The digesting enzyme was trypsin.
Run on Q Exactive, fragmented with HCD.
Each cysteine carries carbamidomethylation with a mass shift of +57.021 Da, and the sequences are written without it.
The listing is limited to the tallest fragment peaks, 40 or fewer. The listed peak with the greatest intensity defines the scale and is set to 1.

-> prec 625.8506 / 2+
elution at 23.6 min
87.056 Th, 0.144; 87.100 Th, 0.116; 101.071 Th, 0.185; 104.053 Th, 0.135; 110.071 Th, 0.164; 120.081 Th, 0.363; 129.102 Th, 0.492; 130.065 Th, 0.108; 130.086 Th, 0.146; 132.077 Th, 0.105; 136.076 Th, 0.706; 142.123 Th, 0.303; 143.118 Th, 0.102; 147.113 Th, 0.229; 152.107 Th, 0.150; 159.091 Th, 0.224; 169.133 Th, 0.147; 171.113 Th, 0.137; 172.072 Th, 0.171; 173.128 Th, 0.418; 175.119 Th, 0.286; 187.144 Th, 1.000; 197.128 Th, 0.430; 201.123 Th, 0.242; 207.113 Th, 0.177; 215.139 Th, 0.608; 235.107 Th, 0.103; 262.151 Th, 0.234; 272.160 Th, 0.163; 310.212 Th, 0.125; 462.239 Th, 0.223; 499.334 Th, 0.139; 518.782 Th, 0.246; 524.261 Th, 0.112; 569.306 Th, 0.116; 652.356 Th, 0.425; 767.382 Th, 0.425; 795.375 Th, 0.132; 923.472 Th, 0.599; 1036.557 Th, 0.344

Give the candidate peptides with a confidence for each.
LTLGVDWYRK (very high, 99%)

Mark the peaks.
y1+: 147.113
y4+: 652.356
y5+: 767.382
y7+: 923.472
y7++: 462.239
y8+: 1036.557
y8++: 518.782
y9++: 569.306
b2+: 215.139
y1-H2O+: 129.102
y1-NH3+: 130.086
b2-H2O+: 197.128
b3-H2O+: 310.212
a2+: 187.144
int. LG-CO: 143.118
int. LG: 171.113
int. TLG: 272.160
imm. Y: 136.076
imm. W: 159.091

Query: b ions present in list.
b2.

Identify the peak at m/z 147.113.
The peak at m/z 147.113 belongs to y1+, i.e. the last residue (K), charge 1+.